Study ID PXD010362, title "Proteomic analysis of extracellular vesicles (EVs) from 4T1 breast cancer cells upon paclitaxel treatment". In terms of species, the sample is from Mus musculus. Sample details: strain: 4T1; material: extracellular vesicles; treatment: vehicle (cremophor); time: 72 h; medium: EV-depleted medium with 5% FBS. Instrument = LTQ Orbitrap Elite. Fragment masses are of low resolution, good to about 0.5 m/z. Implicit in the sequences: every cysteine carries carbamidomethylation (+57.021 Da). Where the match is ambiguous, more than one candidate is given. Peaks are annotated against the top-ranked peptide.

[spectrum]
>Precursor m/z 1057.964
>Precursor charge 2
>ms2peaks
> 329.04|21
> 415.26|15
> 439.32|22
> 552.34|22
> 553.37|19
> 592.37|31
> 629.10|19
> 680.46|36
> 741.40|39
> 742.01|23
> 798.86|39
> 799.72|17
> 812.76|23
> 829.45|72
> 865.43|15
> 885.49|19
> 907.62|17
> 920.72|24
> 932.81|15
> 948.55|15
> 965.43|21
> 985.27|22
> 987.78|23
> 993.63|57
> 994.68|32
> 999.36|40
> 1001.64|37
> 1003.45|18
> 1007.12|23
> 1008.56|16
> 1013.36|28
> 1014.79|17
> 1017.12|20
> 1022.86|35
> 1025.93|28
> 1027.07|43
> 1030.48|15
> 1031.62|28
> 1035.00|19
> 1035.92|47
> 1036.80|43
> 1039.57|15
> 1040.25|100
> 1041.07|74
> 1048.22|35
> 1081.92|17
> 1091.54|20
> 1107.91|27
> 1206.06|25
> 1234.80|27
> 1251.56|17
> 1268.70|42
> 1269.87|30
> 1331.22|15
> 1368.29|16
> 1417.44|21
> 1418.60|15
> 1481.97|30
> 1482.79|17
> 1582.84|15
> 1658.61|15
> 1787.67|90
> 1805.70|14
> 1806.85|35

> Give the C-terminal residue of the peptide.
K = lysine.

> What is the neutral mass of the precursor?
2113.913 Da, from (m/z − 1.00728) × 2.

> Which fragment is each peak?
439.32 (y3 +EYK) | 552.34 (y4 +L) | 680.46 (y5 +K) | 907.62 (y7 +NL) | 1268.70 (y10 +CNS) | 1481.97 (y12 +NV) | 741.40 (y12 2+) | 798.86 (y13 2+ +D) | 993.63 (y17 2+) | 1805.70 (b16) | 329.04 (b3-H2O) | 829.45 (b8-H2O) | 1269.87 (y10 M+1) | 1482.79 (y12 M+1)

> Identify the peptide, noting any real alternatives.
1. EGCGDDNVCNSNLKLEYK	0.99

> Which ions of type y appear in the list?
y3, y4, y5, y7, y10, y12, y13 and y17.

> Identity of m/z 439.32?
What appears at m/z 439.32 is y3, namely the last 3 residues (EYK), charge 1+.

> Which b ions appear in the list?
b16.